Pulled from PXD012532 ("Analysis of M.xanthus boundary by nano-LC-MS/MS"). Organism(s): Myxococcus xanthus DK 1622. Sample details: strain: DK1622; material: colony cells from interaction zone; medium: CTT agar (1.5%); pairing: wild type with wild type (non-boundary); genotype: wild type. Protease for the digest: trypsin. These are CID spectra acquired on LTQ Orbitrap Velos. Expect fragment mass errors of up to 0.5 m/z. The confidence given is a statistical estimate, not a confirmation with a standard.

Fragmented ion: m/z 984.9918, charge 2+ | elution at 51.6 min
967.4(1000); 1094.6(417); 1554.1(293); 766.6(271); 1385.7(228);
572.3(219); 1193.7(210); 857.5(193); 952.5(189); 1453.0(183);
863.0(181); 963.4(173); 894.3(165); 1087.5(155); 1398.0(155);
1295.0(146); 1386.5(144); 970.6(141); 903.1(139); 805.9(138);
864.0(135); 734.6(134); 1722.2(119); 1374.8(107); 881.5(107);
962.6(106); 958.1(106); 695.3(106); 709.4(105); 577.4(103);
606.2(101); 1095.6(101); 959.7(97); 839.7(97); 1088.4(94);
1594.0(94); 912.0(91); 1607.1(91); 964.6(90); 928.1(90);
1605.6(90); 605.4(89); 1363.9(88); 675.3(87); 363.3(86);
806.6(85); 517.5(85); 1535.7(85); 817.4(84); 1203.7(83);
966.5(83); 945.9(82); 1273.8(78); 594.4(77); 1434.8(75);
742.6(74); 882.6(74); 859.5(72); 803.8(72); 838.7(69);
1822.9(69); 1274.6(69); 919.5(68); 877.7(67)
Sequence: SASAVTGTTVISQGHPVQTQ
Est. probability: 0.90
Mods: none | Molecular formula: C82H137N25O31 | Calculated mass: 1967.9912 Da | Bonds covered: 11 of 19 | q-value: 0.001 | Protein: Lipoprotein (MXAN_7199, Q1CWB1) | Species: Myxococcus xanthus | Peptide ends: one end was not made by the enzyme | Residues whose order the peaks leave open: S1-V5, G7-T8, I11-Q13, P16-V17
Fragment ions: b6 at 517.5 | y5 at 572.3 | b8 at 675.3 | y6 at 709.4 | y7 at 766.6 | b10-H2O at 857.5 | y8-NH3 at 877.7 | b11-H2O at 970.6 | y10 at 1094.6 | y10 iso1 at 1095.6 | y11 at 1193.7 | b13 at 1203.7 | y12 at 1295.0 | b15 at 1398.0 | y14-H2O at 1434.8 | y14 at 1453.0 | y15 at 1554.1 | b17 at 1594.0 | b18 at 1722.2 | b19 at 1822.9